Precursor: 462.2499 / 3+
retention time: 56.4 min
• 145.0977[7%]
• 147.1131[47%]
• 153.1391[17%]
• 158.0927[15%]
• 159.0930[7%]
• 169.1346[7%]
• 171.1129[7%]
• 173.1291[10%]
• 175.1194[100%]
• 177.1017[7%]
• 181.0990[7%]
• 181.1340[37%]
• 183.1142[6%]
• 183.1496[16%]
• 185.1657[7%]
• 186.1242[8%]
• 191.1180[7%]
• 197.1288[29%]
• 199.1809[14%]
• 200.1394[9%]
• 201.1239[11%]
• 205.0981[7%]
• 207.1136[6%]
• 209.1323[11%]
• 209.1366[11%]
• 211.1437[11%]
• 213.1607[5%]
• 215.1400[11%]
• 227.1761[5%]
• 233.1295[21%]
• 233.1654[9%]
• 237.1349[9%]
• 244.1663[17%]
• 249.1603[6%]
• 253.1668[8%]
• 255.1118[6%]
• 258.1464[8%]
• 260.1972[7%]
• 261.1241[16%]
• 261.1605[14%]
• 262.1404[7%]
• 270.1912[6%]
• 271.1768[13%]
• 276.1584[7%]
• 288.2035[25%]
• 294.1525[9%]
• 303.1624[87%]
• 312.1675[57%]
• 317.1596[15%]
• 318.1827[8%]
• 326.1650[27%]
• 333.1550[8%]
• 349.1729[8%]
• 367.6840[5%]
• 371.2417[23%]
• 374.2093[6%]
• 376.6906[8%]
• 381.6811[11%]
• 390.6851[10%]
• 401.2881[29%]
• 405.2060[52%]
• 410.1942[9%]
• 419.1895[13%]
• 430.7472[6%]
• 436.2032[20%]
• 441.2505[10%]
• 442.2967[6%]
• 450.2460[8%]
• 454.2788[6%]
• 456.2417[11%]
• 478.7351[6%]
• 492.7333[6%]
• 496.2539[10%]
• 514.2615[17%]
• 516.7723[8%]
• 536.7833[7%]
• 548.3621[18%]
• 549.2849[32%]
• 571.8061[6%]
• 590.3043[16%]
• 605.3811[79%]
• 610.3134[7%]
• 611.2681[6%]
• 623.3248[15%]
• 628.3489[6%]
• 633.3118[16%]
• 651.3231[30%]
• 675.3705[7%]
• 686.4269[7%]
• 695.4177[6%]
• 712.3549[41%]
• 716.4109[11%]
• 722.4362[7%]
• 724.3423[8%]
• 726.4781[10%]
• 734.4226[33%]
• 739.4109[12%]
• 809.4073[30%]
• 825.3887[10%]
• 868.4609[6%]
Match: ELRDHEGFLLR (near certain, 99%)
PTMs: none; Formula: C61H97N19O18; Calculated mass: 1383.7259 Da; Precursor mass error: +1.4 ppm; Matched intensity: 37%; Bonds covered: 9 of 10; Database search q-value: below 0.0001; Order taken from the database: R3-D4
Fragment matches:
158.0927 y1-NH3
175.1194 y1
191.1180 b3-H2O 2+
215.1400 a2
270.1912 y2-H2O
271.1768 y2-NH3
288.2035 y2
317.1596 b5-H2O 2+
318.1827 int. GFL
326.1650 b5 2+
371.2417 a3
381.6811 b6-H2O 2+
390.6851 b6 2+
401.2881 y3
410.1942 b7-H2O 2+
419.1895 b7 2+
456.2417 p-H2O 3+
492.7333 b8 2+
496.2539 b4-H2O
514.2615 b4
548.3621 y4
571.8061 y9 2+
605.3811 y5
623.3248 a5
628.3489 y10 2+
633.3118 b5-H2O
651.3231 b5
716.4109 y6-H2O
734.4226 y6

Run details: Taxonomy: Bombyx mori. Conditions of this sample: material: whole animal; time: pupa, day 3 post-pupation; stage: pupa. Digestion was done with trypsin. Acquired on Orbitrap Exploris 480 with HCD.